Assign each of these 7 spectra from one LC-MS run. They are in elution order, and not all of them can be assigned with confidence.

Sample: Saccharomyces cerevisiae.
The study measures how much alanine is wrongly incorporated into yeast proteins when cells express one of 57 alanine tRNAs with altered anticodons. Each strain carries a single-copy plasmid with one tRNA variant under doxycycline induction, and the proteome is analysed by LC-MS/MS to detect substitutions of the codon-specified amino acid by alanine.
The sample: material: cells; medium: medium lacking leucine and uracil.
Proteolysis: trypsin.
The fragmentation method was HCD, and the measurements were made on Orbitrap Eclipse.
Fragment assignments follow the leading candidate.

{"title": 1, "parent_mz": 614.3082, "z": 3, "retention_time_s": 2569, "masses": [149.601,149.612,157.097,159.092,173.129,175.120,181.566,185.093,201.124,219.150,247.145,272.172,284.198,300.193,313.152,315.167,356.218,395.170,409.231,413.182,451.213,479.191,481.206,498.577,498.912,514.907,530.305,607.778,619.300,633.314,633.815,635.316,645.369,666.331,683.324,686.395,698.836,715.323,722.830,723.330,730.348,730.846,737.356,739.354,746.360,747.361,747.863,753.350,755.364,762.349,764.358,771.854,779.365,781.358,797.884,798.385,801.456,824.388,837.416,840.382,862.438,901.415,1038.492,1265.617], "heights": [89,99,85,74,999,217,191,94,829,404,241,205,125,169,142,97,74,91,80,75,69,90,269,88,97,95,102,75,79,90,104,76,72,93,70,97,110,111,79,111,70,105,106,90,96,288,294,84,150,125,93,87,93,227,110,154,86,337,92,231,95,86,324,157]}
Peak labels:
219.15  a2+
1038.49  y9+
747.86  y13++ isotope
747.36  y13++
247.15  b2+
781.36  y6+
175.12  y1+
272.17  y2+
1265.62  y11+
798.39  y14++ isotope
797.88  y14++
698.84  y12++
315.17  int K[Acetyl]GS
498.91  y13+++ isotope
666.33  y5+
395.17  int EQH
633.31  b6+
498.58  y13+++
409.23  y3+
First choice: FVTPMGK[Acetyl]GSIDEQHPR - firm, 99%
Cleavages seen: 11 of 15

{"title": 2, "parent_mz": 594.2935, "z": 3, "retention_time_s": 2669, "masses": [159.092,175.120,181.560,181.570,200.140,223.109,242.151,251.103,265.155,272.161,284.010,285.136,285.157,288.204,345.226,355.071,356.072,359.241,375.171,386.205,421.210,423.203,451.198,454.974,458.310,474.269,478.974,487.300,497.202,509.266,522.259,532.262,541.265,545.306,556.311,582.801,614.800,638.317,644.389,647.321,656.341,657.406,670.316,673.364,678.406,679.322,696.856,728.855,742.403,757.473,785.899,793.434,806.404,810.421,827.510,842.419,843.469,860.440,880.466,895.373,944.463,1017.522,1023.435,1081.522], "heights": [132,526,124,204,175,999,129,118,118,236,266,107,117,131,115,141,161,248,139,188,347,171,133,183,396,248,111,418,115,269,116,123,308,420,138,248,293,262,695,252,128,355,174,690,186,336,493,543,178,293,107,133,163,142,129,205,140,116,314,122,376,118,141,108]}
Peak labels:
673.36  y5+
175.12  y1+
545.31  y4+
474.27  y3+
843.47  y6+
375.17  b3+
656.34  y5-NH3+
First choice: M[Oxidation]QVTAEDFK[Acetyl]QAK[Acetyl]ER - tentative, 40%

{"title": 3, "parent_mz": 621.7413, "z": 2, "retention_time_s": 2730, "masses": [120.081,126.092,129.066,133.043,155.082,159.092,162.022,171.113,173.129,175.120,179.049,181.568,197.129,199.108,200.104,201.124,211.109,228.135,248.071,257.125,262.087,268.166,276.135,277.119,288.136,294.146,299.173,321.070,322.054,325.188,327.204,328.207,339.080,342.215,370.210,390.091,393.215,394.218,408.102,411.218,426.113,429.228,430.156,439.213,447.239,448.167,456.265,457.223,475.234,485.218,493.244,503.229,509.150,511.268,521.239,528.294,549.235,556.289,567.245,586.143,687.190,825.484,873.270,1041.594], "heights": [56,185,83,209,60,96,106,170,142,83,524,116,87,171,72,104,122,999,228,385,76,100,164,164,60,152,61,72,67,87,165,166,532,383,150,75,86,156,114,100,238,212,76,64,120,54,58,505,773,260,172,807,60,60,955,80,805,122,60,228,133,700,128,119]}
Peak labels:
339.08  y2+
179.05  y1+
257.13  b4+
342.22  a5+
426.11  y3+
586.14  y4+
133.04  C(cam) immonium
370.21  b5+
687.19  y5+
873.27  y6+
556.29  b6+
408.10  y3-H2O+
159.09  W immonium
129.07  b2+
528.29  a6+
430.16  int WTC[Carbamidomethyl]-H2O
200.10  b3+
321.07  y2-H2O+
509.15  int TC[Carbamidomethyl]SC[Carbamidomethyl]
448.17  int WTC[Carbamidomethyl]
First choice: GAAGIWTC[Carbamidomethyl]SC[Carbamidomethyl]C[Carbamidomethyl] - firm, 99%
Cleavages seen: 9 of 10

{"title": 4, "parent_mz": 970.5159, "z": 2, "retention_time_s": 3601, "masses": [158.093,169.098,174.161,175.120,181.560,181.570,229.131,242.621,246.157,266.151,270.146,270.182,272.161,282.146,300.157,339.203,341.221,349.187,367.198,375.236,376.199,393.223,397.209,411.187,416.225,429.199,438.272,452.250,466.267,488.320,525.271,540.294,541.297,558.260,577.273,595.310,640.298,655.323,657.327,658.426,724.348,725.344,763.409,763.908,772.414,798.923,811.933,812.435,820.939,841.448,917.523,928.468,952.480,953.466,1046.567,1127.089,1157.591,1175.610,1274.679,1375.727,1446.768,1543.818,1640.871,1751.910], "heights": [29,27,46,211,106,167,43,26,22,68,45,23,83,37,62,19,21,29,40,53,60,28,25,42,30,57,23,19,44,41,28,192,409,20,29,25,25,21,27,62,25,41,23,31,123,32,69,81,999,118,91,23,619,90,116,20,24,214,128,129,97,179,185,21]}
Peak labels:
820.94  y14++
1175.61  y9+
175.12  y1+
1640.87  y14+
1543.82  y13+
1375.73  y11+
1274.68  y10+
772.41  y13++
1046.57  y8+
1446.77  y12+
917.52  y7+
272.16  a2+
812.44  y14-H2O++ isotope
811.93  y14-H2O++
266.15  int PPA
658.43  y5+
300.16  b2+
375.24  y3+
270.15  int PAT
466.27  int PPATV
488.32  y4+
367.20  int PPAT
282.15  b2-H2O+
763.91  y13-H2O++ isotope
158.09  y1-NH3+
169.10  int PA
397.21  b3+
595.31  int PPATVE
1157.59  y9-H2O+
270.18  int VK[Acetyl]
763.41  y13-H2O++
1751.91  y15-H2O+
First choice: K[Acetyl]EPPATVEEC[Carbamidomethyl]VK[Acetyl]LTVR - good, 90%
Cleavages seen: 12 of 15

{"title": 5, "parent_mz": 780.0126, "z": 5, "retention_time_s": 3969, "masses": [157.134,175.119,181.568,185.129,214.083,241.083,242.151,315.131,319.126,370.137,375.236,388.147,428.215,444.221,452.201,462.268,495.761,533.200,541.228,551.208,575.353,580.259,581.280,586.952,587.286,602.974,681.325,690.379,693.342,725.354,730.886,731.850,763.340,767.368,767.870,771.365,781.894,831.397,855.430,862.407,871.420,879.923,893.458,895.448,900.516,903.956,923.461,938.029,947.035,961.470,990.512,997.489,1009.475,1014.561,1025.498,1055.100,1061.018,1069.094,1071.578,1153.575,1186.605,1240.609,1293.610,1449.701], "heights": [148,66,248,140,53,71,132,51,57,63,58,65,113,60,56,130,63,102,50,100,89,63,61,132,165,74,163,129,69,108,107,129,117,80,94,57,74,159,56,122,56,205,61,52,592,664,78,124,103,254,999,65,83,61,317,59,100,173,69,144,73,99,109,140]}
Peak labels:
879.92  y19++
1069.09  b19++
587.29  y19+++ isotope
681.33  y14++
831.40  y18++
1153.58  y34+++
586.95  y19+++
731.85  y15++
938.03  b17-H2O++
947.04  b17++
767.87  y16++ isotope
767.37  y16++
175.12  y1+
444.22  y5-NH3+
First choice: IPLLIK[Acetyl]VETHNHPTAVSPFPGAATGSGGEIRDEGATGR picked at isotope +1 - tentative, 60%

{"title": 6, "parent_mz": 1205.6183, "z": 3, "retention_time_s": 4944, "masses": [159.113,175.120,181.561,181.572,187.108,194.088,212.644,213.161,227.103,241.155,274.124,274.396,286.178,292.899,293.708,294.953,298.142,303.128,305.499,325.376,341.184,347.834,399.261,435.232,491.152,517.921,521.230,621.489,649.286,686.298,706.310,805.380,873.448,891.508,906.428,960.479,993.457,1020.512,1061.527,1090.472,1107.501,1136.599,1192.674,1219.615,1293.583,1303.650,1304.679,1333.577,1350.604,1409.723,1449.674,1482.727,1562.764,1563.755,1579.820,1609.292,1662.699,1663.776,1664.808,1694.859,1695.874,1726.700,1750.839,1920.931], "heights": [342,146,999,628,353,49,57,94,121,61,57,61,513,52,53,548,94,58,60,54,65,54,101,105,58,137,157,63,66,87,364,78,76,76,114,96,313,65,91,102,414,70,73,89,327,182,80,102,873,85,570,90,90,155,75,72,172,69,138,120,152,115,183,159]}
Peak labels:
1350.60  y11+
1449.67  y12+
286.18  b3+
1107.50  y9+
706.31  y5+
187.11  b2+
159.11  a2+
1293.58  y10+
993.46  y8+
1750.84  y15+
1920.93  y16+
521.23  y3+
1563.76  y13+ isotope
175.12  y1+
906.43  y7+
1333.58  y11-NH3+
1090.47  y9-NH3+
399.26  b4+
213.16  int VL
1482.73  b13+
1562.76  y13+
805.38  y6+
649.29  y4+
274.12  int LC[Carbamidomethyl]
First choice: SVVLC[Carbamidomethyl]NSTIK[Acetyl]NHSLVK[Acetyl]STIVGWNSTVGQWC[Carbamidomethyl]R - good, 90%
Cleavages seen: 18 of 30

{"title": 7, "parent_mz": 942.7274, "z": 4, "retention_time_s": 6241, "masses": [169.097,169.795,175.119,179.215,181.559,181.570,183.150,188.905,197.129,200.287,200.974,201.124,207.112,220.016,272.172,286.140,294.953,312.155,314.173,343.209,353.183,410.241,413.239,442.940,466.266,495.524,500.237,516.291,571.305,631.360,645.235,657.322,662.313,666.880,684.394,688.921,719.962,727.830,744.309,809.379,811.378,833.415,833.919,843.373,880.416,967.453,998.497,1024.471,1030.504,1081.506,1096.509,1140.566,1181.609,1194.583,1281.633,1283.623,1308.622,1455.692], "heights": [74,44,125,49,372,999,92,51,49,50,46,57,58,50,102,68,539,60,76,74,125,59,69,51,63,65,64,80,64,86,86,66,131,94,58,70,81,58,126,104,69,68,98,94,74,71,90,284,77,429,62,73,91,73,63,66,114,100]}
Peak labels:
1024.47  y9+
662.31  y5+
175.12  y1+
1308.62  y11+
809.38  y6+
1455.69  y12+
833.92  y14++ isotope
314.17  int AIE
880.42  y7+
1194.58  y10+
967.45  y8+
286.14  int VEG
833.42  y14++
1283.62  y22-H2O++
571.31  b6+
684.39  b7+
197.13  b2-H2O+
First choice: LTVEGAIEC[Carbamidomethyl]PLESFQLLNSPLFNK[Acetyl]GSAFTQEER picked at isotope +1 - good, 90%
Cleavages seen: 12 of 32